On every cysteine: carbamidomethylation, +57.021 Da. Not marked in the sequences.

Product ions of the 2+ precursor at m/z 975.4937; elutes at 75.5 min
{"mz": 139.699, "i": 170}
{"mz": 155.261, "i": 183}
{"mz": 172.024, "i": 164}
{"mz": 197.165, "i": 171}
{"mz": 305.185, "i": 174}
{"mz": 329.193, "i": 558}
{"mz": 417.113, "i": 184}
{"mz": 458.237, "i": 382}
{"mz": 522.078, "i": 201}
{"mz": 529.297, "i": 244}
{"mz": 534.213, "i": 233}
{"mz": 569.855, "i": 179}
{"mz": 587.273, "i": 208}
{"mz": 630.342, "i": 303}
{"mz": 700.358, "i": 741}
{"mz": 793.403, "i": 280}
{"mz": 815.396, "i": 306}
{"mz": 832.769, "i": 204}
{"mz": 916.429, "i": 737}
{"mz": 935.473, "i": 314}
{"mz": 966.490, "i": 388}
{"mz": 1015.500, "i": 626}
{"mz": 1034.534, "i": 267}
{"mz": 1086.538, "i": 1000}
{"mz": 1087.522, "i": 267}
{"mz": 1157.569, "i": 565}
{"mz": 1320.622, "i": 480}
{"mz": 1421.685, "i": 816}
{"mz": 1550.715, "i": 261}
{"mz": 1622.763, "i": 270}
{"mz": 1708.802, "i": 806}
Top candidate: KISAETYAAVTDIEEPGR
Posterior probability: 99%
Modified residues: none | Molecular formula: C84H136N22O31 | Theoretical neutral mass: 1948.9742 Da | Matched intensity: 79% | Bond coverage: 13 of 17 | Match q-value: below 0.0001 | Taxon: Bacillus atrophaeus | Observed mass: 1948.973 Da | Residues the ladder does not order: K1-I2, S3-A4, P16-R18
Fragment annotation:
{"mz": 139.699, "i": 170} "none"
{"mz": 155.261, "i": 183} "none"
{"mz": 172.024, "i": 164} "none"
{"mz": 197.165, "i": 171} "none"
{"mz": 305.185, "i": 174} "none"
{"mz": 329.193, "i": 558} "y3"
{"mz": 417.113, "i": 184} "none"
{"mz": 458.237, "i": 382} "y4"
{"mz": 522.078, "i": 201} "none"
{"mz": 529.297, "i": 244} "b5"
{"mz": 534.213, "i": 233} "none"
{"mz": 569.855, "i": 179} "none"
{"mz": 587.273, "i": 208} "y5"
{"mz": 630.342, "i": 303} "b6"
{"mz": 700.358, "i": 741} "y6"
{"mz": 793.403, "i": 280} "b7"
{"mz": 815.396, "i": 306} "y7"
{"mz": 832.769, "i": 204} "none"
{"mz": 916.429, "i": 737} "y8"
{"mz": 935.473, "i": 314} "b9"
{"mz": 966.490, "i": 388} "p-H2O++"
{"mz": 1015.500, "i": 626} "y9"
{"mz": 1034.534, "i": 267} "b10"
{"mz": 1086.538, "i": 1000} "y10"
{"mz": 1087.522, "i": 267} "none"
{"mz": 1157.569, "i": 565} "y11"
{"mz": 1320.622, "i": 480} "y12"
{"mz": 1421.685, "i": 816} "y13"
{"mz": 1550.715, "i": 261} "y14"
{"mz": 1622.763, "i": 270} "none"
{"mz": 1708.802, "i": 806} "y16"

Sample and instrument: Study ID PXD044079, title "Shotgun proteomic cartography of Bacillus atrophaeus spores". Sample source (organism): Bacillus atrophaeus ATCC 9372. Sample conditions: strain: ATCC 9372; material: spores; extract: SDS-PAGE single band, trypsin digest. Proteins were proteolysed with trypsin. Data were collected on Q Exactive HF.